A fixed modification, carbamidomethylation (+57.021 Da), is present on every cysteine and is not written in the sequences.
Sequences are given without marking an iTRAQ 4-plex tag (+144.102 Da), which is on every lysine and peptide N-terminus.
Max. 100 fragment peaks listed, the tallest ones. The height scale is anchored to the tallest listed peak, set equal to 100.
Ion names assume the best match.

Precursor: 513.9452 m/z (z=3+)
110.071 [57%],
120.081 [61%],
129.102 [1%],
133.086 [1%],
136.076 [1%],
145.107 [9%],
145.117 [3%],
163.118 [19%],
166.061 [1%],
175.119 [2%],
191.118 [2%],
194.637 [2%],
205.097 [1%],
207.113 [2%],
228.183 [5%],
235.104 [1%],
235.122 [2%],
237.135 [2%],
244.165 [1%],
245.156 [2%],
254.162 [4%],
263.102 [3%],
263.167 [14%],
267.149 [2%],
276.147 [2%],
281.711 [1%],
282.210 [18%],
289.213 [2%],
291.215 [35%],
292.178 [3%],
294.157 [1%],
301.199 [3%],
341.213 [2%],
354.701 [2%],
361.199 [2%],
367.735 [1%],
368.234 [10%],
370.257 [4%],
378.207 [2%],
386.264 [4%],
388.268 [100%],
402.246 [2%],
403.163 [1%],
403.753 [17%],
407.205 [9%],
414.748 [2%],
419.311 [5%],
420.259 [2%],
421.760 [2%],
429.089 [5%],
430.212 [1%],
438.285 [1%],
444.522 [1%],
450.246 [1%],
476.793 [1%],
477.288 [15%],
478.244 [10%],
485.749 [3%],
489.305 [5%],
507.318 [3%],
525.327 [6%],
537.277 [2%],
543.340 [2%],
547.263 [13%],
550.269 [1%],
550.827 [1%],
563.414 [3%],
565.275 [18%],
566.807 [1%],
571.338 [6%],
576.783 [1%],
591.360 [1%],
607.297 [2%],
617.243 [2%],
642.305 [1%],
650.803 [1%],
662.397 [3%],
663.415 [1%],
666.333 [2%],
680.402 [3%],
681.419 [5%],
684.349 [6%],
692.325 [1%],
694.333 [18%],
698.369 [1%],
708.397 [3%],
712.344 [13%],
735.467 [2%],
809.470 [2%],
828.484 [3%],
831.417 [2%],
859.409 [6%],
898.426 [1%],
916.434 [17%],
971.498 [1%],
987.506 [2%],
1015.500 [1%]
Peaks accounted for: imm(H) = 110.07 | imm(F) = 120.08 | y2++ = 194.64 | internal-FG = 205.10 | internal-VH = 237.14 | y3++ = 263.17 | y1 = 291.22 | b1 = 292.18 | internal-GVH = 294.16 | y5++ = 341.21 | y2-H2O = 370.26 | y2 = 388.27 | b2 = 407.21 | y6++ = 414.75 | a3 = 450.25 | b3 = 478.24 | y3-H2O = 507.32 | y3 = 525.33 | a4 = 537.28 | b4-H2O = 547.26 | b4 = 565.28 | b9++ = 576.78 | y5 = 681.42 | a5 = 684.35 | b5-H2O = 694.33 | b5 = 712.34 | y6 = 828.48 | a6 = 831.42 | b6 = 859.41 | b7-H2O = 898.43 | b7 = 916.43 | a8 = 987.51 | b8 = 1015.50
Proposed peptides: {"FDASFFGVHPK": "99%"}
Mass error: +0.8 ppm; Share of listed intensity explained: 67%; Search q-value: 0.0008; Protein: Fatty acid synthase (FASN, P49327); Measured neutral mass: 1538.814 Da; Order taken from the database: none

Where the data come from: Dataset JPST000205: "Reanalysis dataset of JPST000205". Material from Homo sapiens was analysed. Sample conditions: strain: HCT116; material: cells; health: colorectal cancer; itraq mix: metastatic clone (116, 117) vs non-metastatic parent clone (114, 115). Digest: trypsin. Spectrometer: LTQ Orbitrap Velos.